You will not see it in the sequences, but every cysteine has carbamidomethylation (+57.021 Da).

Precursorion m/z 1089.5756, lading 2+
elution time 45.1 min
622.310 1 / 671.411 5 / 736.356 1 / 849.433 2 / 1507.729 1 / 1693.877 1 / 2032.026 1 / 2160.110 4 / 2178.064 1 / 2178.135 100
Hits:
1. NWLAHNLGANTSLDPNTLVK, 90%
Modifications: none | Formula: C96H152N28O30 | Monoisotopic mass: 2177.1229 Da | Precursor error: +6.3 ppm | Explained intensity: 96% | Bonds covered: 6 of 19 | Precursor neutral mass: 2177.137 Da | Order not fixed by the main ion series: N1-A4, G8-D14, P15-V19
Peak assignments:
- p, 2178.135
- y_6, 671.411
- b_7, 849.433
- b_14, 1507.729
- y_16, 1693.877
- b_5, 622.310
- b_6, 736.356
- b_19, 2032.026

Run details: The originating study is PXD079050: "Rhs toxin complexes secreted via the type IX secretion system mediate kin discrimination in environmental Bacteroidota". The sample was sourced from Chryseobacterium nematophagum. Conditions of this sample: material: culture supernatant (secreted proteins); genotype: wild type; time: overnight culture; extract: TCA precipitation. For digestion, trypsin was used. The instrument in this experiment was timsTOF HT.